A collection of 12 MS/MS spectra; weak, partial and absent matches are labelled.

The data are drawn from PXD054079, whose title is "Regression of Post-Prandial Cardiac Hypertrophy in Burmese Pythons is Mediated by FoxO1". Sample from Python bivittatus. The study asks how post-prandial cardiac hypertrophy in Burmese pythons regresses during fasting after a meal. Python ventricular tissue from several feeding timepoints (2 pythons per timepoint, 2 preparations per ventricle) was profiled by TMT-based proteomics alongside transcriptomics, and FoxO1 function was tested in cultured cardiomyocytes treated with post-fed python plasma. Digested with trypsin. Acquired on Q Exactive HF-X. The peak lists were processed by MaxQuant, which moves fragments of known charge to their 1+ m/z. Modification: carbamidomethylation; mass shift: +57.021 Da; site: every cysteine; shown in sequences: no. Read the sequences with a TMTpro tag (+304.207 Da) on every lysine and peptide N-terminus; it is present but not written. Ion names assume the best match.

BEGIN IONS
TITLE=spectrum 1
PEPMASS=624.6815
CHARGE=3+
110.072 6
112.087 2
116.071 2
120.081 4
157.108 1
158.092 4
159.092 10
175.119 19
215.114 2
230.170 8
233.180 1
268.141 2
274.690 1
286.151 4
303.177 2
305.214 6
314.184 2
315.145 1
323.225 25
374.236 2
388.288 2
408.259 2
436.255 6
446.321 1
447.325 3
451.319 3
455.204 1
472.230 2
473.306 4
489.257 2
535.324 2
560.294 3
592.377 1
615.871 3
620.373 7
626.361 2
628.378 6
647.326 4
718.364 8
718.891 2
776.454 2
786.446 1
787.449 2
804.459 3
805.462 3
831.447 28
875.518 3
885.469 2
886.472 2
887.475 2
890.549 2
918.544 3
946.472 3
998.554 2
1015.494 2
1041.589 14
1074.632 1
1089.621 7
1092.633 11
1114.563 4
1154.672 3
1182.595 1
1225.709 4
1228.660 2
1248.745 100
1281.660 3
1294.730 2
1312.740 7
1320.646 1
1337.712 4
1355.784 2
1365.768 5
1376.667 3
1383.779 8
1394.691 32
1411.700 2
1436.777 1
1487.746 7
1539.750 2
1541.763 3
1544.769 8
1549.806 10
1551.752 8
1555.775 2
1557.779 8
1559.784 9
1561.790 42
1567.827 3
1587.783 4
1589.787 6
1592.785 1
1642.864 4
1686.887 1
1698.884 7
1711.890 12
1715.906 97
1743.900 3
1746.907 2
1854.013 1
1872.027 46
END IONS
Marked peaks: none
Best candidate: unassigned

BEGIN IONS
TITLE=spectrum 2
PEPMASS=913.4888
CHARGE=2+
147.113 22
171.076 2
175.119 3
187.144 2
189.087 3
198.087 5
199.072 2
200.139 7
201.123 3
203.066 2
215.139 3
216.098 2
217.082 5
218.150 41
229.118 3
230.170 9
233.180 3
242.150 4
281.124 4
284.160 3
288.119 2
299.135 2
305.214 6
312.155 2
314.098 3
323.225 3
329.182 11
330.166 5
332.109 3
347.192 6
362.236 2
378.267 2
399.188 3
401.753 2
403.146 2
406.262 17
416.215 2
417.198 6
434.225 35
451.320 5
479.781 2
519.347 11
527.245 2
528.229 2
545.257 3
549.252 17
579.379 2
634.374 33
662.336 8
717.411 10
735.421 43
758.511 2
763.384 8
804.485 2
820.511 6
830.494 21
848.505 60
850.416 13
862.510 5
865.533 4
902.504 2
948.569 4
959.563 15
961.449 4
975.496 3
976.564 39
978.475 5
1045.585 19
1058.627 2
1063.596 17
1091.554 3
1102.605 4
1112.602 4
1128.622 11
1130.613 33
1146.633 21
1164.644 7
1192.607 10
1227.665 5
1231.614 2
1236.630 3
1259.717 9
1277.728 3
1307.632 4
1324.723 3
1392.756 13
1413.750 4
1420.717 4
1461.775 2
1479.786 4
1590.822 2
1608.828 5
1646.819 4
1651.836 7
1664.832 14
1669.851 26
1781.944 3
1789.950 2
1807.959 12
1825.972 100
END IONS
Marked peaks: none
Best candidate: no reliable match

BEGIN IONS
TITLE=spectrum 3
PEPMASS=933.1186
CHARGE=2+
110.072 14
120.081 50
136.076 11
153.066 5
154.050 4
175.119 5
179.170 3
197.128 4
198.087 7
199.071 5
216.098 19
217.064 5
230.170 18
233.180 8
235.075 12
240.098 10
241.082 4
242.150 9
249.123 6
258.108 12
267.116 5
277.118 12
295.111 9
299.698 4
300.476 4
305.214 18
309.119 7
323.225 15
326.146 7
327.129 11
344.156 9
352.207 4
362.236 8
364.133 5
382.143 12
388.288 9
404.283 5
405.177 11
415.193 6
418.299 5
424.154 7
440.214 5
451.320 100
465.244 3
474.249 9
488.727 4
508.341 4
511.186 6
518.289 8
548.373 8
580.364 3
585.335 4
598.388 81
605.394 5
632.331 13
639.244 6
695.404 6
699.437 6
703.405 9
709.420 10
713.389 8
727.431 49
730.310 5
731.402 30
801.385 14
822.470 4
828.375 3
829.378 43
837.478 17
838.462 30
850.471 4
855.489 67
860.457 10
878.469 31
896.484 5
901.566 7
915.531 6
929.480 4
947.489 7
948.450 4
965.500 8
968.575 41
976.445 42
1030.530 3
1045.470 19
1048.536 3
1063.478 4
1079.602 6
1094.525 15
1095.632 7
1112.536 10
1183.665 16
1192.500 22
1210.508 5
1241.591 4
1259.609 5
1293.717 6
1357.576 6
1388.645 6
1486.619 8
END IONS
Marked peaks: none
Best candidate: unknown

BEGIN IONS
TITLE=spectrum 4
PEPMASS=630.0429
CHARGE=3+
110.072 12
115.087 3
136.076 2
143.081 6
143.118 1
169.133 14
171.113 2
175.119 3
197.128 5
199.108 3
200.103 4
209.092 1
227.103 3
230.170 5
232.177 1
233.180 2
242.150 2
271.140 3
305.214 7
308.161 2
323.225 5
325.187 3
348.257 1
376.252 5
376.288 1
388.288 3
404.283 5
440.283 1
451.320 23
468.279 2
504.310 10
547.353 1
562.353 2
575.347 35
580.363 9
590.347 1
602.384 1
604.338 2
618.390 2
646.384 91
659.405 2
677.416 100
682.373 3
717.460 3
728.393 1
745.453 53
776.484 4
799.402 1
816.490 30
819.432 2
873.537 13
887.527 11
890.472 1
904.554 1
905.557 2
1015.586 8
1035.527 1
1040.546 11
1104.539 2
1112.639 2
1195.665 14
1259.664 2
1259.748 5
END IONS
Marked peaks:
* 451.320 = y1 +K
* 580.363 = y2 +E
* 677.416 = y3 +P
* 776.484 = y4 +V
* 873.537 = y5 +P
* 887.527 = b5
* 1015.586 = b6 +Q
* 1112.639 = b7 +P
* 562.353 = y2-H2O
* 659.405 = y3-H2O
* 325.187 = internal QPV
* 305.214 = cleaved tag
Best candidate: CVPLLQPVPEK
Match confidence: 0.70

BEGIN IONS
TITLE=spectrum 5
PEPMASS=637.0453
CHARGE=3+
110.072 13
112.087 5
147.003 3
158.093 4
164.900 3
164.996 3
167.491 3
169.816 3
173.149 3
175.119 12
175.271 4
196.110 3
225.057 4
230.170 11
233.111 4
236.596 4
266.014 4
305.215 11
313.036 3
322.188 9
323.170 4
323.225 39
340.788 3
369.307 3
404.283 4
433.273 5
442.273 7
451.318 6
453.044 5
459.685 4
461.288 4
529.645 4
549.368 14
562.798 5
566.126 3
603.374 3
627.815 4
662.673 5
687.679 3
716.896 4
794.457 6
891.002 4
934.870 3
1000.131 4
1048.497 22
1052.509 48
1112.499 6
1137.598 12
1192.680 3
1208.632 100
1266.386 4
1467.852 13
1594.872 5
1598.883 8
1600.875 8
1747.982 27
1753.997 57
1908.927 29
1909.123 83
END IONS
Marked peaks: none
Best candidate: not identified

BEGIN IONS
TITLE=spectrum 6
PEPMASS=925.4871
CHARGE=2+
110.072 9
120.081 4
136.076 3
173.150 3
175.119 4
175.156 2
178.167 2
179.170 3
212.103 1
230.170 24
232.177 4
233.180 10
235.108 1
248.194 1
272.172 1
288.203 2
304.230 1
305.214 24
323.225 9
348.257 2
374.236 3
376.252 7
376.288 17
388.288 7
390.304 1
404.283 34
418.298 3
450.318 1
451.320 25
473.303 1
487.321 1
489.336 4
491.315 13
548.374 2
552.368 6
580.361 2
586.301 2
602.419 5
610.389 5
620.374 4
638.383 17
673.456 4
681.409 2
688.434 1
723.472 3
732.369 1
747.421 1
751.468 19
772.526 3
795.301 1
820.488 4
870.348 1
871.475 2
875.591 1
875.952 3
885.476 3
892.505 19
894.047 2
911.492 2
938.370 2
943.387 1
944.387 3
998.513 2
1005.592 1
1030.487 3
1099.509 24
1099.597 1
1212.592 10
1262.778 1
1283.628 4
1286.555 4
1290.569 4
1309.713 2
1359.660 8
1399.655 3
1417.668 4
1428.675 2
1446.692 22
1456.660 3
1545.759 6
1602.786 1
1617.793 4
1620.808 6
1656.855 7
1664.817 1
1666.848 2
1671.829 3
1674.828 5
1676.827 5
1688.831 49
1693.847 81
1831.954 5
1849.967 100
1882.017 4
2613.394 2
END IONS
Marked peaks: none
Best candidate: not identified

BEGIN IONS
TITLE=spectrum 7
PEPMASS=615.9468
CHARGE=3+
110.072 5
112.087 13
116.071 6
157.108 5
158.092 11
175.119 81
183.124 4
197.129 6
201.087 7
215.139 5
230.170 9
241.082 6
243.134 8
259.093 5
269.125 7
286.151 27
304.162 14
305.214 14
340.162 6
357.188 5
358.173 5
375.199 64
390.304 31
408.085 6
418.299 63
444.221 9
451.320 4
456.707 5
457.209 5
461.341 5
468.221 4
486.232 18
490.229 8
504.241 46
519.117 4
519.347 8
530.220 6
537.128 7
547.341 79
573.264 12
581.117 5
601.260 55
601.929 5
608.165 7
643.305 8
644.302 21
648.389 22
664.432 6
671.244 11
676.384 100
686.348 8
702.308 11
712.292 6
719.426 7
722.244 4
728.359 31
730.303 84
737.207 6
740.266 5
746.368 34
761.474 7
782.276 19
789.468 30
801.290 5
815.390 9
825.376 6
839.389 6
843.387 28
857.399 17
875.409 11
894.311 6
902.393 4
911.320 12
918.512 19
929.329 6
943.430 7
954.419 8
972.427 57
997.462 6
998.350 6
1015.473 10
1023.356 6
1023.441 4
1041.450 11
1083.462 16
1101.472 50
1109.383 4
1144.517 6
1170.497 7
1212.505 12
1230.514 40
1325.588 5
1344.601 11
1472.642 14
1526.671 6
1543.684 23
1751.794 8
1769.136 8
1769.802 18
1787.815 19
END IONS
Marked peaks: none
Best candidate: unidentified

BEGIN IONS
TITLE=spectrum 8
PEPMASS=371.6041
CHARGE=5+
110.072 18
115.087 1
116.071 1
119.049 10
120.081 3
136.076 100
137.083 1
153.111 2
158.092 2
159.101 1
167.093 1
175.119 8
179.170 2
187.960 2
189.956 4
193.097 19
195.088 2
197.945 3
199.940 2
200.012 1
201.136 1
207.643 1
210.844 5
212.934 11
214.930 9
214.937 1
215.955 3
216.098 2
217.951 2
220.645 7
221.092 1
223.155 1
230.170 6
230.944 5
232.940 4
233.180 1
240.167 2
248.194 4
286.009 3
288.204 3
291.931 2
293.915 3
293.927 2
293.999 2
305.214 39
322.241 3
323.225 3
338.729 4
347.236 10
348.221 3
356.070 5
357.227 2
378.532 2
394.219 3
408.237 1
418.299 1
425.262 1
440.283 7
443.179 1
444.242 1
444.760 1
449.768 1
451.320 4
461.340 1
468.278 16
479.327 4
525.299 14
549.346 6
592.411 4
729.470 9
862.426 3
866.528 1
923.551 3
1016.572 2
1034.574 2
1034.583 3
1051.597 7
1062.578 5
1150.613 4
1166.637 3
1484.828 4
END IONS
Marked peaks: none
Best candidate: unassigned

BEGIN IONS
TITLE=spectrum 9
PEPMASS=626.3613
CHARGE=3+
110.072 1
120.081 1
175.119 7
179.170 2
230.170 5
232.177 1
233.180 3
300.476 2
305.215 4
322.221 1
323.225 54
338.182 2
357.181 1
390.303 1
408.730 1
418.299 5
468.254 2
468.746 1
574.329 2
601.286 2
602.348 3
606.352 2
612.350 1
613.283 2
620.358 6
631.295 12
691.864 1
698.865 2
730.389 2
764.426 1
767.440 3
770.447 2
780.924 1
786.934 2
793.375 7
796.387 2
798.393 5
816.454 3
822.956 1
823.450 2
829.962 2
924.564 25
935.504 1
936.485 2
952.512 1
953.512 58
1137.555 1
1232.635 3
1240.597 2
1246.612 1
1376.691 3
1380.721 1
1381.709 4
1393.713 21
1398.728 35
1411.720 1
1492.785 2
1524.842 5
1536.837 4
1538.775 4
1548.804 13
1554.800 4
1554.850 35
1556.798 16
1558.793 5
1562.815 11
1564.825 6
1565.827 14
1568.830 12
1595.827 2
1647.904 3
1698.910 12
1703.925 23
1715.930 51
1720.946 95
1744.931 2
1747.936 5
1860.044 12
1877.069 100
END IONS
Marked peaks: none
Best candidate: not identified

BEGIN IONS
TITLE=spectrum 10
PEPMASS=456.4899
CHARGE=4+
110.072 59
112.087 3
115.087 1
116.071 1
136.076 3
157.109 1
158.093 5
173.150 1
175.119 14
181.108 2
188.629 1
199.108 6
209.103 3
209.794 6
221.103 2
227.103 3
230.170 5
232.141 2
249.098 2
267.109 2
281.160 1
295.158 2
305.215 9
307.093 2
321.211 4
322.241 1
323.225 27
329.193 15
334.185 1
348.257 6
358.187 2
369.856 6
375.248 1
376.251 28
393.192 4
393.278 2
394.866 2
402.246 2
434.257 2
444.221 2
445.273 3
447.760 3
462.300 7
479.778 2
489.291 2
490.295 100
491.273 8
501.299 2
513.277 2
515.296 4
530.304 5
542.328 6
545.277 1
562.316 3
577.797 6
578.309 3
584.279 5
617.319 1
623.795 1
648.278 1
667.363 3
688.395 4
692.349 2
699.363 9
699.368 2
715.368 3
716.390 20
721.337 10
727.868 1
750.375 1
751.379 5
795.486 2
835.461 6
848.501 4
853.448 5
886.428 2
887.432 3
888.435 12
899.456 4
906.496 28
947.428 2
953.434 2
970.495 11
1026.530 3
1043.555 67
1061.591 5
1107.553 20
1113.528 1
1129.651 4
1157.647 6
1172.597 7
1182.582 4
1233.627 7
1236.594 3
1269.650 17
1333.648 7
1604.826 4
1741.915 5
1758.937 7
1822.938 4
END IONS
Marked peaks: none
Best candidate: unidentified

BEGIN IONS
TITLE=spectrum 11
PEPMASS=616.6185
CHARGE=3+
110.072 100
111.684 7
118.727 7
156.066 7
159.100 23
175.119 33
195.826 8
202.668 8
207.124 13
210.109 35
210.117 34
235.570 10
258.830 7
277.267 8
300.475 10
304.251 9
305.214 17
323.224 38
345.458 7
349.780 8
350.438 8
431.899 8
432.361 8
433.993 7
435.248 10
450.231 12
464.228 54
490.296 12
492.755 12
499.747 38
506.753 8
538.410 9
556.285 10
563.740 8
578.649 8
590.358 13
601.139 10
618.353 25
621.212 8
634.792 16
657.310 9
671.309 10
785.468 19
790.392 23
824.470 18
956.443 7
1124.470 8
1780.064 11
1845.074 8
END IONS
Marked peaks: none
Best candidate: unassigned

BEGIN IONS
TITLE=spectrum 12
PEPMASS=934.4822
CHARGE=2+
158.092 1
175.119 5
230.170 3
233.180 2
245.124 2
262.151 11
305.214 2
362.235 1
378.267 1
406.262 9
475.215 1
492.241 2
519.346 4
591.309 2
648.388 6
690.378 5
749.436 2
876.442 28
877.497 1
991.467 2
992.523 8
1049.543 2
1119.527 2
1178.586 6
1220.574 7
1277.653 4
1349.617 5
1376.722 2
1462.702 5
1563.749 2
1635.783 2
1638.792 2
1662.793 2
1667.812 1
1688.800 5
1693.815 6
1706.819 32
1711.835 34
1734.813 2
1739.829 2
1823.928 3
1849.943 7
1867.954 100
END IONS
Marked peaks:
* 175.119 = y1 +R
* 1220.574 = y10
* 1349.617 = y11 +E
* 1462.702 = y12 +I
* 406.262 = b1 +T
* 519.346 = b2 +I
* 648.388 = b3 +E
* 1693.815 = b12
* 158.092 = y1-NH3
* 378.267 = a1
* 1867.954 = prec
* 305.214 = cleaved tag
Best candidate: TIEVFDPDANTWR
Match confidence: 0.45